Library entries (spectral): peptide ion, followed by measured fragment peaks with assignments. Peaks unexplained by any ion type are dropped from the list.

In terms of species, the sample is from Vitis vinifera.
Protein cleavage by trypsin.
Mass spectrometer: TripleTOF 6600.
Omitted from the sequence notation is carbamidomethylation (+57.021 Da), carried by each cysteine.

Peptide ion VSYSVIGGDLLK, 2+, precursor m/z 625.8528
129.099,19 "y1-18";
136.073,95 "imm(Y)";
147.108,51 "y1";
159.112,19 "a2";
343.164,19 "internal-IGGD";
419.187,35 "b4-18";
437.194,19 "b4";
602.352,67 "y6";
715.430,67 "y7";
814.496,19 "y8";
901.542,100 "y9";
1064.614,35 "y10";
1151.625,19 "y11"
Chance of being right: 0.99

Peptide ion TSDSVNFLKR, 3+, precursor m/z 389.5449
120.079,6 "imm(F)";
159.111,8 "internal-SV-28";
161.091,47 "a2";
162.091,1 "a2 isotope";
171.077,2 "b2-18";
175.116,8 "y1";
187.110,2 "internal-SV";
189.086,27 "b2";
190.085,2 "b2 isotope";
203.067,13 "internal-SD";
272.082,4 "internal-SDS-18";
284.122,3 "internal-DSV-18";
286.103,2 "b3-18";
286.188,2 "y2-17";
290.099,3 "internal-SDS";
302.137,2 "internal-DSV";
303.216,11 "y2";
304.108,2 "b3";
339.203,4 "y5^2+";
355.858,1 "y9^3+";
361.187,2 "internal-VNF";
375.206,1 "internal-NFL";
383.541,16 "precursor-18^3+";
416.296,11 "y3";
423.255,1 "y7-18^2+";
423.743,1 "y7-17^2+";
432.259,34 "y7^2+";
480.762,2 "y8-18^2+";
481.253,3 "y8-17^2+";
489.770,100 "y8^2+";
524.280,9 "y9-18^2+";
533.285,72 "y9^2+";
563.368,13 "y4";
660.377,5 "y5-17";
677.404,32 "y5";
759.433,1 "y6-17";
776.477,7 "y6";
777.468,2 "y6 isotope";
846.486,1 "y7-17";
863.501,9 "y7"
Chance of being right: 0.99